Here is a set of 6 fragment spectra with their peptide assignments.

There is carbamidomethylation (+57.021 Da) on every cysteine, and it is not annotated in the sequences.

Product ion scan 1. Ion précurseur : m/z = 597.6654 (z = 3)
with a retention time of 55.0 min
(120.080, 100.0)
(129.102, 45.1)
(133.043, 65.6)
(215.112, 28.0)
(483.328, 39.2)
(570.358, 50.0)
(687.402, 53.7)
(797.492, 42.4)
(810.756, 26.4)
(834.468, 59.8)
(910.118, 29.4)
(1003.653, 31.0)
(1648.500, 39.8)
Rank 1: KLAGLSLNCFQDILAK
Chance of being right: 90%
Alternatives: none
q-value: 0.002; Protein match: Zf-tcix domain-containing protein (B0261.7, O01442); Species: Caenorhabditis elegans
Assigned peaks: {"F immonium": 120.080, "C(cam) immonium": 133.043, "y7": 834.468, "y6": 687.402, "b6": 570.358, "y1-H2O": 129.102, "b8": 797.492, "b5": 483.328}

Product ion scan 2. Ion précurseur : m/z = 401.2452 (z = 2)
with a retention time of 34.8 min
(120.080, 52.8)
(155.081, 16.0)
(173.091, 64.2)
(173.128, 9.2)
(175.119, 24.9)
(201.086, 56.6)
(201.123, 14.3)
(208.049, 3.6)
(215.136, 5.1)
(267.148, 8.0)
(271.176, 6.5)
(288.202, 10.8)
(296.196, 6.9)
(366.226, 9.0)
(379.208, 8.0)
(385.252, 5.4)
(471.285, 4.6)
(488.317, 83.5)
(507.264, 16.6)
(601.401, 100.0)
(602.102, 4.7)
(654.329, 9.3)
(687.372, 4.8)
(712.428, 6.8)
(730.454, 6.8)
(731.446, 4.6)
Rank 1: AEISLLR
Chance of being right: 98%
Alternatives: none
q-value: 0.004; Protein match: PX domain-containing protein (snx-6, D9PTP5); Species: Caenorhabditis elegans
Assigned peaks: {"y5": 601.401, "y4": 488.317, "a2": 173.091, "b2": 201.086, "y1": 175.119, "int IS": 201.123, "y2": 288.202, "int IS-CO": 173.128, "y6-H2O": 712.428, "y2-NH3": 271.176}

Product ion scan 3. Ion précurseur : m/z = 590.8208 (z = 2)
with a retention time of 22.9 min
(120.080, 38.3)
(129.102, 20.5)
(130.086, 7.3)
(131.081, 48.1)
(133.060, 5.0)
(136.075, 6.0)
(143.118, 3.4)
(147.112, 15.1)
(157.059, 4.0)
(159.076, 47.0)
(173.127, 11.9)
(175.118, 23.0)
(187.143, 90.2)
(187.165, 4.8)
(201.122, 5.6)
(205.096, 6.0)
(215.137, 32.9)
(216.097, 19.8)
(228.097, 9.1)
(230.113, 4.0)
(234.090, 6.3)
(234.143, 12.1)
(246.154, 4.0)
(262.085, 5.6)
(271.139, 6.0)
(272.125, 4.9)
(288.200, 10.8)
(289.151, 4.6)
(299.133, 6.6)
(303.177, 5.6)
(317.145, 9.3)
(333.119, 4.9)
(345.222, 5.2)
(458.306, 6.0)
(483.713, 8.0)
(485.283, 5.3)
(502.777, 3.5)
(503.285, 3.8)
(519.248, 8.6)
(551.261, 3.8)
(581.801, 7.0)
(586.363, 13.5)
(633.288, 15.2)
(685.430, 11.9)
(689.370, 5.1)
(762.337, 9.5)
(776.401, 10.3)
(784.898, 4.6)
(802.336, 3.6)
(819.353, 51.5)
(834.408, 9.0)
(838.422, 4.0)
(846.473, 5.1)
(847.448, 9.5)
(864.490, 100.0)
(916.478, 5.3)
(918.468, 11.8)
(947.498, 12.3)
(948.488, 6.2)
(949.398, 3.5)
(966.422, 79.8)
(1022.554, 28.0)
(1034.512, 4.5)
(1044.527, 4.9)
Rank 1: SASADRFVLSK
Chance of being right: 98%
Alternatives: none
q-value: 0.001; Protein match: transketolase (tkt-1, O17759); Species: Caenorhabditis elegans
Assigned peaks: {"y7": 864.490, "a2": 131.081, "b2": 159.076, "F immonium": 120.080, "y9": 1022.554, "y1-H2O": 129.102, "y1": 147.112, "b9": 947.498, "y2": 234.143, "b4": 317.145, "b3-H2O": 228.097, "b8": 834.408, "y1-NH3": 130.086, "b4-H2O": 299.133, "y7-H2O": 846.473, "a4": 289.151, "b10": 1034.512, "int ASA": 230.113, "y9-H2O^2": 502.777}

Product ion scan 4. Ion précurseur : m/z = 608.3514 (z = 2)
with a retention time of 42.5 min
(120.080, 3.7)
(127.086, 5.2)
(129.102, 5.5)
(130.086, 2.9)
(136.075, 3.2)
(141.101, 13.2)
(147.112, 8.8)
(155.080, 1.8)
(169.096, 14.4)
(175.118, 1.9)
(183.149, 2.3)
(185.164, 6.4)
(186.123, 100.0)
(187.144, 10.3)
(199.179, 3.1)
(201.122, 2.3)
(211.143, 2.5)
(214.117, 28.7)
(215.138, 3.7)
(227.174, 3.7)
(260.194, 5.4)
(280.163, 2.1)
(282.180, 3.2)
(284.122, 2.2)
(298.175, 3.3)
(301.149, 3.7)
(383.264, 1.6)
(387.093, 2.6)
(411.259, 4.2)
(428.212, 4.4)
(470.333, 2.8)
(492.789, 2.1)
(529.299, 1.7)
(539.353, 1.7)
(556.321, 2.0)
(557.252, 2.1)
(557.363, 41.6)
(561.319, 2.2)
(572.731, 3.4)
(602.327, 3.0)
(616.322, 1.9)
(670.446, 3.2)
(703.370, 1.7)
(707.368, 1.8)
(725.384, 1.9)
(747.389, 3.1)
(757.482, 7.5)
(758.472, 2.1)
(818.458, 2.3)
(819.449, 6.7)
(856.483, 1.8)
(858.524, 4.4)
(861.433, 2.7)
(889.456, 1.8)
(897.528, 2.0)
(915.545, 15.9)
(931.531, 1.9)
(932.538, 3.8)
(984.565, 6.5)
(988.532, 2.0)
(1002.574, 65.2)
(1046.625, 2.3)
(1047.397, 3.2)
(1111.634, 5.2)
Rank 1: NVSGTSIPSLLK
Chance of being right: 99%
Alternatives: none
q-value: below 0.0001; Protein match: Pre-mRNA-processing factor 19 (prp-19, Q10051); Species: Caenorhabditis elegans
Assigned peaks: {"a2": 186.123, "y10": 1002.574, "y5": 557.363, "b2": 214.117, "y9": 915.545, "y1": 147.112, "y7": 757.482, "y10-H2O": 984.565, "y1-H2O": 129.102, "y2": 260.194, "y8": 858.524, "int IPSL": 411.259, "b3": 301.149, "int LL": 227.174, "int SIP": 298.175, "y6": 670.446, "int LL-CO": 199.179, "y1-NH3": 130.086, "int IP": 211.143, "int IP-CO": 183.149, "int SI": 201.122, "b3-NH3": 284.122, "int SIP-H2O": 280.163, "y10-H2O^2": 492.789, "y9-H2O": 897.528, "y5-H2O": 539.353}

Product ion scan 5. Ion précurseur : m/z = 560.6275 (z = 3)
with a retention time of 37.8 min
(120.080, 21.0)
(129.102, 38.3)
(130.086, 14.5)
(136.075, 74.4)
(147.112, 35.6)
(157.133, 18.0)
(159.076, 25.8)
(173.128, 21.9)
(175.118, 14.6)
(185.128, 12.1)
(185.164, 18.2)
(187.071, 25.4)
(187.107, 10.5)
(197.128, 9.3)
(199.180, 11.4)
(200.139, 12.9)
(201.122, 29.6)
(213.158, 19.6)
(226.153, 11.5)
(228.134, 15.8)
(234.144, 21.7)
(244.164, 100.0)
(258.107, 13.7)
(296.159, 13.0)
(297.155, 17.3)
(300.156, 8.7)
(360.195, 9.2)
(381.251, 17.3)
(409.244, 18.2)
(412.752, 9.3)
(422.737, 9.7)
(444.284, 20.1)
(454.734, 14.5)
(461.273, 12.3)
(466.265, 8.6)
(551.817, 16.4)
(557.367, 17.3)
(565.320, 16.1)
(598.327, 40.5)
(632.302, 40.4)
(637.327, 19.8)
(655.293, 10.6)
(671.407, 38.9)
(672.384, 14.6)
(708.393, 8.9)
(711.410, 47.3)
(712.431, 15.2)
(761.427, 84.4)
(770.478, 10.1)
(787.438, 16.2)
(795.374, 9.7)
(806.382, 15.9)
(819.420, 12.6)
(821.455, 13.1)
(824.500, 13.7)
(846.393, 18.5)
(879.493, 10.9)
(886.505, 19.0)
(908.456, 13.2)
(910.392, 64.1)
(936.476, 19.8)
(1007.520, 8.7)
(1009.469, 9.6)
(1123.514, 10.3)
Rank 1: KLM(ox)QDYDVNISIPK
Chance of being right: 99%
Alternatives: none
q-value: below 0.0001; Protein match: K Homology domain-containing protein (vgln-1, Q17832); Species: Caenorhabditis elegans
Assigned peaks: {"y2": 244.164, "Y immonium": 136.075, "b7": 910.392, "b5": 632.302, "y6": 671.407, "y1-H2O": 129.102, "y1": 147.112, "y4": 444.284, "y11-H2O^2": 637.327, "y5": 557.367, "y1-NH3": 130.086, "y2-H2O": 226.153, "b9": 1123.514, "y7": 770.478, "b6": 795.374, "b8": 1009.469}

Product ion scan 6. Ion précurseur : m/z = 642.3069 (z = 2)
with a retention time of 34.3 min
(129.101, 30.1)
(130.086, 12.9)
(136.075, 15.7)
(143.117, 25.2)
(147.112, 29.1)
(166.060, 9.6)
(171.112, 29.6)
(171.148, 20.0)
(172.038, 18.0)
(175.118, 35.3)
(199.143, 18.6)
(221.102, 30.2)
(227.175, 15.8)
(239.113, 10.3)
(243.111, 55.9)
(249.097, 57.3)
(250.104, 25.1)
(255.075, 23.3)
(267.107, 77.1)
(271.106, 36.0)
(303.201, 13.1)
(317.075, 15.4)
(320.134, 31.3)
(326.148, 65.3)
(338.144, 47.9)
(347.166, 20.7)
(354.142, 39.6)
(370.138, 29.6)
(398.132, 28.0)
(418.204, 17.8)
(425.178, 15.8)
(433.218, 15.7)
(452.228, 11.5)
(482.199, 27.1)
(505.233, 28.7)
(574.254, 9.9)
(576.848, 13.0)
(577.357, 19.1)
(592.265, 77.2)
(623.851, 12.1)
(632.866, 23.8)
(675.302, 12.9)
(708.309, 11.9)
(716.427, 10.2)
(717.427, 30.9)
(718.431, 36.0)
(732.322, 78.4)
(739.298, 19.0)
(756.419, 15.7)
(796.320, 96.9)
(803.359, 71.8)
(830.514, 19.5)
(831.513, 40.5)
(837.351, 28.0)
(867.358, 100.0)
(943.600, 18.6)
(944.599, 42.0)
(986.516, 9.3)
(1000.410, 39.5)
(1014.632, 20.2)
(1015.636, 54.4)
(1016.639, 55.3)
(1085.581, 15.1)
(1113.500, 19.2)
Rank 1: VALYECQSWK
Chance of being right: 90%
Alternatives: none
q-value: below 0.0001; Protein match: FHA domain-containing protein (edc-4, A0A8S4QCB9); Species: Caenorhabditis elegans
Assigned peaks: {"y7": 1000.410, "y1-H2O": 129.101, "b2": 171.112, "y1": 147.112, "y6": 837.351, "a2": 143.117, "y8": 1113.500, "Y immonium": 136.075, "y1-NH3": 130.086, "y5": 708.309}

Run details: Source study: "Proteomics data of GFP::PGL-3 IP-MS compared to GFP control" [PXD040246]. The sample material stems from Caenorhabditis elegans. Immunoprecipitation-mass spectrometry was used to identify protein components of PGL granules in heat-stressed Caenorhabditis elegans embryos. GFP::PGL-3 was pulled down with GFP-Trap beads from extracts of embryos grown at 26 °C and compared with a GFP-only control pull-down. Sample conditions: material: embryos; treatment: heat stress (26 °C); extract: GFP-Trap immunoprecipitation. The protease used was trypsin. These are HCD spectra acquired on Orbitrap Exploris 480.